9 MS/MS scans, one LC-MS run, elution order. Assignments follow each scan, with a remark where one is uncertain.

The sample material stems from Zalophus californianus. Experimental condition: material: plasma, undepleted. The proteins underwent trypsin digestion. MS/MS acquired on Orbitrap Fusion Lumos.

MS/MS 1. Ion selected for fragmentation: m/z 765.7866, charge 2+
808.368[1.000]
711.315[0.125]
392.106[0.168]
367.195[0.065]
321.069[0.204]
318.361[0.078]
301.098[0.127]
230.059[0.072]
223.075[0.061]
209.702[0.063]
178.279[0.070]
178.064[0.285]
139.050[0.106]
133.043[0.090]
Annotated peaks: 367.195 = y_3 +YGK; 711.315 = y_6 +PSC(cam); 808.368 = y_7 +P; 321.069 = b_2 +C(cam)C(cam); 392.106 = b_3 +A; 133.043 = a_1
Best hit: C(cam)C(cam)ATDDPPSC(cam)YGK (90%)

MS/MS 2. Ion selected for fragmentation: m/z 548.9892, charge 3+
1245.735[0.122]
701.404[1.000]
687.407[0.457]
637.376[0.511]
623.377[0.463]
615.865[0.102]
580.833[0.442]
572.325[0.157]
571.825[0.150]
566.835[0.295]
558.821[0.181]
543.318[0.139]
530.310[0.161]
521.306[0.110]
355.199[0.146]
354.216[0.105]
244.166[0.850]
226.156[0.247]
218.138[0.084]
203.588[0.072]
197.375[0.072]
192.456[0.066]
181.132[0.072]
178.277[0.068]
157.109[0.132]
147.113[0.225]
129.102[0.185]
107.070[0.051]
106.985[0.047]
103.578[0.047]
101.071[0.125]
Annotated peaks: 147.113 = y_1 +K; 244.166 = y_2 +P; 521.306 = y_10++; 530.310 = b_10++; 580.833 = b_11++ +T; 637.376 = b_12++ +I; 701.404 = b_13++ +Q; 129.102 = y_1-H2O; 226.156 = y_2-H2O; 354.216 = y_3-H2O; 355.199 = y_3-NH3; 687.407 = y_13-H2O++; 571.825 = b_11-H2O++; 572.325 = b_11-NH3++; 543.318 = parent-NH3+++; 101.071 = Q immonium
Best hit: RPPRPASPISTIQPK (90%)

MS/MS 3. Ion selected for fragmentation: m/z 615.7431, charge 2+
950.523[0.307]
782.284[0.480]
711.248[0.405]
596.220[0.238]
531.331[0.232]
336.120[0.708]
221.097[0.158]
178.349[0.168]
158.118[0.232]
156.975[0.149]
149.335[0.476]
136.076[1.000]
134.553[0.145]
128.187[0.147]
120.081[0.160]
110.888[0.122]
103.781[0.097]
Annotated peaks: 596.220 = y_4; 711.248 = y_5 +D; 782.284 = y_6 +A; 336.120 = b_3 +YGD; 136.076 = Y immonium
Best hit: YGDLADC(cam)C(cam)EK (90%)

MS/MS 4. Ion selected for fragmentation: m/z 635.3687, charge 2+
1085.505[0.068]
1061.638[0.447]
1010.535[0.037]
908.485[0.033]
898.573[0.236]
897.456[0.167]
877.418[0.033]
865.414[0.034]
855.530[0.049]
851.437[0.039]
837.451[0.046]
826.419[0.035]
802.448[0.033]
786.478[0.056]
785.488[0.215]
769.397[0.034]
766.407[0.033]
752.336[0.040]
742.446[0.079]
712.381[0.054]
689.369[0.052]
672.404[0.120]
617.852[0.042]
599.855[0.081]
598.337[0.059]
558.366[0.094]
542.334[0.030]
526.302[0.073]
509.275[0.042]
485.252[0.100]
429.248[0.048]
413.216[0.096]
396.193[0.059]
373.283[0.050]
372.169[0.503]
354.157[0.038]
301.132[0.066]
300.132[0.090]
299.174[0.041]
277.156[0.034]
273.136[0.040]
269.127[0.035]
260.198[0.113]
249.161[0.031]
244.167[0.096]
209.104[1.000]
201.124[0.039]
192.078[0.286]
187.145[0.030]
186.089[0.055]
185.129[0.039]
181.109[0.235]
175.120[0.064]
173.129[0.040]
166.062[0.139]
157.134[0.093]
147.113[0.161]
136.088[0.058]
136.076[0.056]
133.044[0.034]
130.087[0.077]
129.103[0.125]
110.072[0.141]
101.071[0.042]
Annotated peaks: 147.113 = y_1 +K; 260.198 = y_2 +L; 373.283 = y_3 +I; 558.366 = y_5 +GQ; 672.404 = y_6 +N; 785.488 = y_7 +L; 898.573 = y_8 +I; 1061.638 = y_9 +Y; 599.855 = y_10++ +H; 209.104 = b_2 +AH; 372.169 = b_3 +Y; 485.252 = b_4 +I; 598.337 = b_5 +L; 712.381 = b_6 +N; 769.397 = b_7 +G; 897.456 = b_8 +Q; 1010.535 = b_9 +I; 129.103 = y_1-H2O; 130.087 = y_1-NH3; 354.157 = b_3-H2O; 181.109 = a_2; 186.089 = internal GQ; 249.161 = internal YI-CO; 273.136 = internal HY-CO; 277.156 = internal YI; 299.174 = internal GQI; 300.132 = internal NGQ; 301.132 = internal HY; 413.216 = internal LNGQ; 101.071 = Q immonium; 110.072 = H immonium; 136.076 = Y immonium
Best hit: AHYILNGQILK (99%)

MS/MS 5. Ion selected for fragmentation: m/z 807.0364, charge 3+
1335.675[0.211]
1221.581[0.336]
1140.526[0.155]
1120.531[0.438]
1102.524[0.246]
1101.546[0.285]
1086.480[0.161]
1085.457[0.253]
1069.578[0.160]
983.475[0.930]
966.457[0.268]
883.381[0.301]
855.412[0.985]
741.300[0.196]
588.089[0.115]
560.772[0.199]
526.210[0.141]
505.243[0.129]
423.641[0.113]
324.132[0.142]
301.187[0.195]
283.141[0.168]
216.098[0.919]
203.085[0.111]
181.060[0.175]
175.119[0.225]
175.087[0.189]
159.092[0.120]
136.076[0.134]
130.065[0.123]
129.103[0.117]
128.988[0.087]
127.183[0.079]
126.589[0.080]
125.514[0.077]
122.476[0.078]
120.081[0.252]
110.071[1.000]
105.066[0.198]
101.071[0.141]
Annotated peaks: 175.119 = y_1 +R; 855.412 = y_8; 983.475 = y_9 +Q; 1120.531 = y_10 +H; 560.772 = y_10++; 1221.581 = y_11 +T; 1102.524 = y_20++; 216.098 = b_2 +SQ; 741.300 = b_7; 883.381 = b_9 +AA; 1085.457 = b_10 +W(ox); 966.457 = y_9-NH3; 203.085 = internal MA; 324.132 = internal ADH; 101.071 = Q immonium; 110.071 = H immonium; 120.081 = F immonium; 159.092 = W immonium
Best hit: SQMADHAAAW(ox)LTHQGSFQGGFR (70%) / SQM(ox)ADHAAAWLTHQGSFQGGFR (20%)

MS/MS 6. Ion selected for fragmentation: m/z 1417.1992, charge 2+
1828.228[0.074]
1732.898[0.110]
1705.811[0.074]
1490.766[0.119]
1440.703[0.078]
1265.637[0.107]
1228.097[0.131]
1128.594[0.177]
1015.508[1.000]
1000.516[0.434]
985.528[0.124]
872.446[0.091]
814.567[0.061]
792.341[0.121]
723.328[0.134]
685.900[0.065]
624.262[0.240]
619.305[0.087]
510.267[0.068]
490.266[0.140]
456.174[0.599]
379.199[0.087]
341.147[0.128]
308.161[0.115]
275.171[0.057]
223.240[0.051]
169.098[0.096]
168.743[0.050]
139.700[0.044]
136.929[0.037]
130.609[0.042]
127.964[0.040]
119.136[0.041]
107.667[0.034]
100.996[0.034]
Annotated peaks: 275.171 = y_2 +QK; 490.266 = y_4 +SQ; 619.305 = y_5 +E; 1015.508 = y_9; 1128.594 = y_10 +L; 1490.766 = y_14; 1000.516 = y_19++; 1228.097 = y_24++; 308.161 = b_3 +(pyro)-QVP; 379.199 = b_4 +A; 1705.811 = b_18; 169.098 = internal PA; 341.147 = internal PGGE; 456.174 = internal PGGED; 510.267 = internal PAVNQ
Best hit: (pyro)-QVPAPGGEDPAVNQGPAHLPGLEESQQK (90%)

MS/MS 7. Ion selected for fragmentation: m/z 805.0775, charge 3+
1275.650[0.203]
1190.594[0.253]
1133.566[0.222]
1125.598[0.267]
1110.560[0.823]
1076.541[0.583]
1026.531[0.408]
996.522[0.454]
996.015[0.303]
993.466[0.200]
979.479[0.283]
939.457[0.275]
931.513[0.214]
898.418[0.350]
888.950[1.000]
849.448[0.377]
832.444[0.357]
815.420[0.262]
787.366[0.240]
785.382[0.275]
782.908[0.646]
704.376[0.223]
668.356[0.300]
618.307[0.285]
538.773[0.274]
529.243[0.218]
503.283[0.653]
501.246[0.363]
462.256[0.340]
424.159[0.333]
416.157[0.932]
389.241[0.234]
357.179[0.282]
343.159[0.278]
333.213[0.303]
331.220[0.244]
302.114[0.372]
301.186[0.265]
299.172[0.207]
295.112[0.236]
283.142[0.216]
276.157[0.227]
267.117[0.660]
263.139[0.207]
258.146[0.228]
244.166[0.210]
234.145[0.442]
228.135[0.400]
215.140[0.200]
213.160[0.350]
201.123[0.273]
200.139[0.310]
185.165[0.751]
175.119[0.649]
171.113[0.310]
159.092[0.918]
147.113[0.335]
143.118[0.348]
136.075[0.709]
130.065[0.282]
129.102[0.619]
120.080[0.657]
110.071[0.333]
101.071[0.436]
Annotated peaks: 147.113 = y_1 +K; 234.145 = y_2 +S; 333.213 = y_3 +V; 462.256 = y_4 +E; 704.376 = y_6 +EI; 832.444 = y_7 +Q; 931.513 = y_8 +V; 1133.566 = y_10 +SD; 1190.594 = y_11 +G; 782.908 = y_14++ +FNL; 213.160 = b_2 +VI; 849.448 = b_8; 996.522 = b_9 +F; 1110.560 = b_10 +N; 129.102 = y_1-H2O; 815.420 = y_7-NH3; 185.165 = a_2; 258.146 = internal LGS; 343.159 = internal DVQ; 357.179 = internal VQE; 101.071 = Q immonium; 110.071 = H immonium; 120.080 = F immonium
Best hit: VILGAHEEFNLGSDVQEIEVSK (99%)

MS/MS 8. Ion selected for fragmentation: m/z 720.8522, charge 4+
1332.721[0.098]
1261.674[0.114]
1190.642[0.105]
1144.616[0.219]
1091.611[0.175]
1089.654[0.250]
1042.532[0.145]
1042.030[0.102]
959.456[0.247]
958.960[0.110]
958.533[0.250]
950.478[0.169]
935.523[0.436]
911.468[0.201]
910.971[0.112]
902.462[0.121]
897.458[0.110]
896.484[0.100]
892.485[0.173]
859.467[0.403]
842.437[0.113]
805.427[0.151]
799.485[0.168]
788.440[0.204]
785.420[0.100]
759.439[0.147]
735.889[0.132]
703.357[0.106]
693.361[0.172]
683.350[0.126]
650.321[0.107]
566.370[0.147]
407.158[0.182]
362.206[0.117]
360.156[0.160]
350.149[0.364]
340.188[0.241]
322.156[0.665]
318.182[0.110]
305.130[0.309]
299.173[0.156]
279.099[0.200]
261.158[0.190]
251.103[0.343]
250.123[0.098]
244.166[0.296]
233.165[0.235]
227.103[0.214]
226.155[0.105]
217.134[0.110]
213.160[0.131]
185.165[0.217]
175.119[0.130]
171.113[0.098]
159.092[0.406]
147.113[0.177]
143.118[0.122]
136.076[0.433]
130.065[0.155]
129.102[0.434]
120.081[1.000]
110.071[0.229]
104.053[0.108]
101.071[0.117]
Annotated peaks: 147.113 = y_1 +K; 261.158 = y_2 +N; 362.206 = y_3 +T; 759.439 = y_7; 896.484 = y_8 +H; 1190.642 = y_10 +FF; 1261.674 = y_11 +A; 1332.721 = y_12 +A; 842.437 = y_15++ +DVH; 1042.030 = y_19++; 350.149 = b_2 +WY; 129.102 = y_1-H2O; 322.156 = a_2; 318.182 = internal LFG; 101.071 = Q immonium; 104.053 = M immonium; 110.071 = H immonium; 120.081 = F immonium; 136.076 = Y immonium; 159.092 = W immonium; 1042.532 = y_19++ isotope
Best hit: WYLFGMGNEVDVHAAFFHGQVLTNK (90%)

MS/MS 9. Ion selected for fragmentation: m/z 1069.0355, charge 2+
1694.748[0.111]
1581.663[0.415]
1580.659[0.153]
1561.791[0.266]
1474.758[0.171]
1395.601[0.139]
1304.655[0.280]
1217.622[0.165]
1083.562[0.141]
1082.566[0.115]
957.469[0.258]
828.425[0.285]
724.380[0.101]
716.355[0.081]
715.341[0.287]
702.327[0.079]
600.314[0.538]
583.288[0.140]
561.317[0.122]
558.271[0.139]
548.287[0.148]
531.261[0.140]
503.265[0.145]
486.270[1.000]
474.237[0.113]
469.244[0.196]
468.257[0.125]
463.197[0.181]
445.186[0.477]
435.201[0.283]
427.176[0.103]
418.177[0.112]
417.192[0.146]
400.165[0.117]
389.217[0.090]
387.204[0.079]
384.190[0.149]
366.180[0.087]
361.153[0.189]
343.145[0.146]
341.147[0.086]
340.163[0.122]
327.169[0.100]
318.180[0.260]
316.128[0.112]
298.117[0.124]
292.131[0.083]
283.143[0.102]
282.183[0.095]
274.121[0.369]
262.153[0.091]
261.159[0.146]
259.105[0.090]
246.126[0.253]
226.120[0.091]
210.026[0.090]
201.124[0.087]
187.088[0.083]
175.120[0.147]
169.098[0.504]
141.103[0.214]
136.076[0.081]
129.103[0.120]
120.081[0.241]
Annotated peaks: 261.159 = y_2 +NK; 318.180 = y_3 +G; 389.217 = y_4 +A; 486.270 = y_5 +P; 600.314 = y_6 +N; 715.341 = y_7 +D; 828.425 = y_8 +L; 957.469 = y_9 +E; 1217.622 = y_11 +FL; 1304.655 = y_12 +S; 1474.758 = y_14 +GL; 1561.791 = y_15 +S; 259.105 = b_4; 316.128 = b_5 +G; 463.197 = b_6 +F; 129.103 = y_1-H2O; 469.244 = y_5-NH3; 583.288 = y_6-NH3; 298.117 = b_5-H2O; 445.186 = b_6-H2O; 558.271 = b_7-H2O; 702.327 = b_9-H2O; 435.201 = a_6; 141.103 = internal PA-CO; 169.098 = internal PA; 201.124 = internal IS; 226.120 = internal PAG; 274.121 = internal SGF-H2O; 283.143 = internal NPA; 292.131 = internal SGF; 340.163 = internal NPAG; 120.081 = F immonium
Best hit: GGGSGFISGLSFLELDNPAGNK (99%)